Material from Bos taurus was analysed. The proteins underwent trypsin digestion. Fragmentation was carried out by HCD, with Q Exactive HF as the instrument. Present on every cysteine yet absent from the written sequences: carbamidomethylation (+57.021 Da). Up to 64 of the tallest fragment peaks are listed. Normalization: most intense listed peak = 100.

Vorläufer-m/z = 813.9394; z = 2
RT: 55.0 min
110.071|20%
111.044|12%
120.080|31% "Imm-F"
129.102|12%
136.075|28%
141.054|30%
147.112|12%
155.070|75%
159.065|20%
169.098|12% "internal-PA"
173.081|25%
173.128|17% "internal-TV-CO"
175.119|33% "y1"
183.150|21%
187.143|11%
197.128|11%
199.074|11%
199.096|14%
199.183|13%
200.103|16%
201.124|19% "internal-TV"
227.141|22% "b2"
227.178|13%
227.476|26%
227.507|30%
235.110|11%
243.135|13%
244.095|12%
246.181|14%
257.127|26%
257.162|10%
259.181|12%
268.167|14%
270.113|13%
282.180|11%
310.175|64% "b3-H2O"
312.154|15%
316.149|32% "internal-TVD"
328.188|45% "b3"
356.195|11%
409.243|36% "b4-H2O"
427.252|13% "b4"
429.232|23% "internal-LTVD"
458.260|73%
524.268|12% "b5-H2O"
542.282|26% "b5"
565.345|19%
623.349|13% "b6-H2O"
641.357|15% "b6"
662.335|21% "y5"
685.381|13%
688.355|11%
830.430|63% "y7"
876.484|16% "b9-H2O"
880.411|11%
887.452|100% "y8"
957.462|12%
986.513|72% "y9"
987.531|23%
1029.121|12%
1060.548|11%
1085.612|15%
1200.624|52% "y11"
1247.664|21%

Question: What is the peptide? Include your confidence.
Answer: (ac)-ALTVDVVGPAPWGFR (0.99)

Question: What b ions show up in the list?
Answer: b2, b3, b4, b5 and b6.

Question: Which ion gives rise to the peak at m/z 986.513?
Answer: It is y9 at m/z 986.513: the last 9 residues (VGPAPWGFR), charge 1+.